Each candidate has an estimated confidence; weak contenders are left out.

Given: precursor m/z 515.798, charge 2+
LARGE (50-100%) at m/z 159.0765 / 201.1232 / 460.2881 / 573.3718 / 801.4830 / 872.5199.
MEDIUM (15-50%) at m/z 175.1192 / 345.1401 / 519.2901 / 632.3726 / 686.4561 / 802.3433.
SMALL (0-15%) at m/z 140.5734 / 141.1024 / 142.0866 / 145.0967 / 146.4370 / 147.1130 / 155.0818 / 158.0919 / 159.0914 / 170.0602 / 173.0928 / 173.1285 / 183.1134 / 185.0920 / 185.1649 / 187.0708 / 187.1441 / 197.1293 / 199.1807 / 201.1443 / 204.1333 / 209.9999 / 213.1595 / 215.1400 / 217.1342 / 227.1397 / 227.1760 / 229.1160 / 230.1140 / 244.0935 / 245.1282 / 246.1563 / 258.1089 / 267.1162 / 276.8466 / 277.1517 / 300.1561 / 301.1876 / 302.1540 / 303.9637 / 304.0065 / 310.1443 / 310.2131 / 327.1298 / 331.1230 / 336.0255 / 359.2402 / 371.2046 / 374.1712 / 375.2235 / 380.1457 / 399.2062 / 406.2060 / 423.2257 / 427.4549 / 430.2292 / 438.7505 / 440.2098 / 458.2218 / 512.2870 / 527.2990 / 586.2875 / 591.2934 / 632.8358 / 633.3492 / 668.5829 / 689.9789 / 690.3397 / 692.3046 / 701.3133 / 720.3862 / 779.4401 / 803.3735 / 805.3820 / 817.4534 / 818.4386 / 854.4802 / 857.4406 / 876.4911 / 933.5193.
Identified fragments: 175.1192 (y1 +R), 246.1563 (y2 +A), 359.2402 (y3 +L), 460.2881 (y4 +T), 573.3718 (y5 +I), 686.4561 (y6 +I), 801.4830 (y7 +D), 872.5199 (y8 +A), 159.0765 (b2 +SA), 230.1140 (b3 +A), 345.1401 (b4 +D), 458.2218 (b5 +I), 158.0919 (y1-NH3), 327.1298 (b4-H2O), 440.2098 (b5-H2O), 430.2292 (a5), 187.0708 (AD internal), 187.1441 (IT-CO internal), 197.1293 (IT-H2O internal), 199.1807 (II-CO internal), 201.1232 (DI-CO internal), 215.1400 (IT internal), 227.1760 (II internal), 229.1160 (DI internal), 258.1089 (AAD internal), 300.1561 (ADI internal)
Assignment: SAADIITLAR, 99%
PTMs: none
Chemical formula: C44H79N13O15
Monoisotopic mass: 1029.5819 Da
Matched intensity: 61%
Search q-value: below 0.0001
Protein: Dihydropyrimidinase-related protein 1 (CRMP1, A0AAA9TEG5)
Protein positions: 373-382
Species: Bos taurus
Order not fixed by the main ion series: S1-A2

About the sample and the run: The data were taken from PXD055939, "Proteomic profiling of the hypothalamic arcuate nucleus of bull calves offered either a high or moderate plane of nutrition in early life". The biological source of the sample is Bos taurus. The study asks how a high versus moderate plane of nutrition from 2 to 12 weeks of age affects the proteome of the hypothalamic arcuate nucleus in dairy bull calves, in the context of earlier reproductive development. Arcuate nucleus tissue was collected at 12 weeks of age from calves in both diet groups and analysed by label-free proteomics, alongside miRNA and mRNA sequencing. Conditions of this sample: material: hypothalamic arcuate nucleus. The proteins were cleaved with trypsin. Run on Q Exactive HF, fragmented with HCD.